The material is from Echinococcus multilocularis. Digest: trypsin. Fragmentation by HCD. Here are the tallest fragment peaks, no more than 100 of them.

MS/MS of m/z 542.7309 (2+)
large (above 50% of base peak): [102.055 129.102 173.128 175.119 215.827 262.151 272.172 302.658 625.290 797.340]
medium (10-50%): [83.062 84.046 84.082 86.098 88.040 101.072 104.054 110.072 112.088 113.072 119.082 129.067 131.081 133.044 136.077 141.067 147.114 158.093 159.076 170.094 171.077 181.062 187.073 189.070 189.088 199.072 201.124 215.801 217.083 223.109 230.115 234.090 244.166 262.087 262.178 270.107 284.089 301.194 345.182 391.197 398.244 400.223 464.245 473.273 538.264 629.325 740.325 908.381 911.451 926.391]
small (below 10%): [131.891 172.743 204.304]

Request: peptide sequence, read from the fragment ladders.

The precursor has m/z 542.7309 and charge 2+, which gives a neutral mass of 1083.447 Da.

y ladder, starting at 19.018 for water plus a proton, read from the C-terminus:
y1 175.119: +156.101 = R
y2 262.151: +87.032 = S
y3 391.197: +129.046 = E
y4 538.264: +147.067 = F
y5 625.290: +87.026 = S
y6 740.325: +115.035 = D
y7 797.340: +57.015 = G
y8 926.391: +129.051 = E
Difference between MH+ and the last y ion: 158.06 = a mass that would fit A + S, or G + T

The steps fix [gap 158.06]EGDSFESR, where a mass stands for residues that they leave open.

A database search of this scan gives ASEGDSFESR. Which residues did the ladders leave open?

AS weighs 158.069, for the gap of 158.06.
The peptide's calculated mass is 1083.447 Da.

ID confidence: almost certain
Ion assignments: [(175.119, "y1"), (262.151, "y2"), (391.197, "y3"), (538.264, "y4"), (625.290, "y5"), (740.325, "y6"), (797.340, "y7"), (926.391, "y8"), (159.076, "b2"), (158.093, "y1-NH3"), (908.381, "y8-H2O"), (141.067, "b2-H2O"), (270.107, "b3-H2O"), (131.081, "a2"), (84.046, "imm(E-H2O)"), (88.040, "imm(D)"), (102.055, "imm(E)"), (112.088, "imm(R-NH3)")]